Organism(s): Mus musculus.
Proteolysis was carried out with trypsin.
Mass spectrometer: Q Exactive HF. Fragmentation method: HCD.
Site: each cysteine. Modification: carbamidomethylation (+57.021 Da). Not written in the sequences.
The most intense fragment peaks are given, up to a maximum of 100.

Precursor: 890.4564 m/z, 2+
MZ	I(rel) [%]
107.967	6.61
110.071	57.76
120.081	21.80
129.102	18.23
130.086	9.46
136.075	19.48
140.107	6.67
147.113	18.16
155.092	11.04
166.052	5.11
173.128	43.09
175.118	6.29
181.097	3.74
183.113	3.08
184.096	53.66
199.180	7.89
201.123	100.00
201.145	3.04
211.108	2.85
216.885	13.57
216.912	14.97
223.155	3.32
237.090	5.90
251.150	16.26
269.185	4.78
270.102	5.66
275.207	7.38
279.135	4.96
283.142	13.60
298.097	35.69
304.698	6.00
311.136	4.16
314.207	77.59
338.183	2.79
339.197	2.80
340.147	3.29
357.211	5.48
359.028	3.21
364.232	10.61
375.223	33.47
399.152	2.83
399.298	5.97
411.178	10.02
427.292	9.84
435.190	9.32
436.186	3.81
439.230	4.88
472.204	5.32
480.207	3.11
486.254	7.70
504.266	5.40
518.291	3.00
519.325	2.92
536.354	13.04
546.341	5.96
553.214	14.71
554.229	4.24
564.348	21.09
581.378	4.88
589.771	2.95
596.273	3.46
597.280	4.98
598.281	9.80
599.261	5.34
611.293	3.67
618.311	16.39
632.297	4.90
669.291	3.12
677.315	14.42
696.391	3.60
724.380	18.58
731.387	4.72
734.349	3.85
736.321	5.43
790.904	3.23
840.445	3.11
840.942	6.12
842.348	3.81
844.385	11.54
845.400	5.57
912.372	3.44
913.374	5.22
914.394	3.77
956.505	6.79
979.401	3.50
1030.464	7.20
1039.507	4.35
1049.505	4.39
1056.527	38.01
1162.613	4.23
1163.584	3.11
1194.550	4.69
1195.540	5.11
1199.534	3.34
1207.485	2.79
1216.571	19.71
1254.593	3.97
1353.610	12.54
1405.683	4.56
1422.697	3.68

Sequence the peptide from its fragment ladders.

Precursor (2+) at m/z 890.4564: neutral mass 1778.898 Da.

The y series is read from the C-terminus and starts from water plus a proton (19.018):
y1 147.113: +128.095 = K
y ion 375.223: +228.110 = perhaps D + L/I, or E + V, or M + P (order unknown)
y ion 504.266: +129.043 = E
y ion 618.311: +114.045 = N
y ion 731.387: +113.076 = L/I
y ion 1056.527: +325.140 = a gap of unknown composition
y ion 1216.571: +160.044 = C(+57.02)
From the last y ion up to MH+: 563.33 = a gap of unknown composition

b series, reading in from the N-terminus, initial value a proton (1.007):
b2 201.123: +200.116 = perhaps L/I + S, or T + V (order unknown)
b3 314.207: +113.084 = L/I
b4 427.292: +113.085 = L/I
b5 564.348: +137.056 = H
b6 724.380: +160.032 = C(+57.02)
b ion 1049.505: +325.125 = a gap of unknown composition
b ion 1405.683: +356.178 = a gap of unknown composition
From the final b ion to the full peptide (MH+, water subtracted): 356.21 = a gap of unknown composition

So far the sequence reads {200.116}LLHC{325.125}LNE{228.110}K, with masses in place of the unread parts. L is written for L/I.

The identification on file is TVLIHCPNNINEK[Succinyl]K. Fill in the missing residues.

200.116: TV, 200.116 by calculation
325.125: PNN, 325.139 by calculation
228.110: K[Succinyl], 228.111 by calculation
The whole peptide comes to 1778.899 Da, against 1778.898 measured.

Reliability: firm, 99%
Peak identities:
immonium H	110.071
y1-18	129.102
y1-17	130.086
y1	147.113
a2	173.128
b2-18	183.113
b2	201.123
IH-28 internal	223.155
IH internal	251.150
HC-28 internal	270.102
HC internal	298.097
b3	314.207
y2-18	357.211
LIH internal	364.232
y2	375.223
a4	399.298
IHC internal	411.178
b4	427.292
PNNI internal	439.230
NEK[Succinyl] internal	472.204
y3-18	486.254
y3	504.266
a5	536.354
b5-18	546.341
b5	564.348
y4	618.311
y10^2+	677.315
b6	724.380
y5	731.387
y8-17	1039.507
b9	1049.505
y8	1056.527
b10	1162.613
y9-17	1199.534
y9	1216.571
y10	1353.610
b12	1405.683